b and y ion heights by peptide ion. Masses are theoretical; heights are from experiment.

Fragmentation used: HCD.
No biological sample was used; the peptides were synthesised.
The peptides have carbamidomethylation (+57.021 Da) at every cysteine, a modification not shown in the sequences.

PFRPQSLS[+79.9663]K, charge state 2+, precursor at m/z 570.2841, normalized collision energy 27
147.113 32 y1
245.128 15 b2
314.111 22 y2
401.230 100 b3
413.732 16 b7++
626.341 35 b5
713.373 43 b6
739.339 51 y6
826.457 92 b7

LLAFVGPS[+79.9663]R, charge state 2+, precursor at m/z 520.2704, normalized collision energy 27
175.119 6 y1
227.175 83 b2
298.134 5 y5++
298.213 45 b3
371.668 3 y6++
407.186 3 y7++
439.170 4 y3
445.281 13 b4
463.728 3 y8++
496.192 51 y4
544.349 7 b5
595.260 36 y5
601.371 2 b6
742.328 38 y6
813.365 100 y7
926.450 8 y8

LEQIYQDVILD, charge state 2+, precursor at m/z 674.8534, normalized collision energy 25
134.045 8 y1
243.134 5 b2
247.129 100 y2
360.213 13 y3
371.193 23 b3
484.277 16 b4
574.308 4 y5
647.340 12 b5
702.367 3 y6
775.398 8 b6
865.430 6 y7
890.425 29 b7
989.494 77 b8
1102.578 48 b9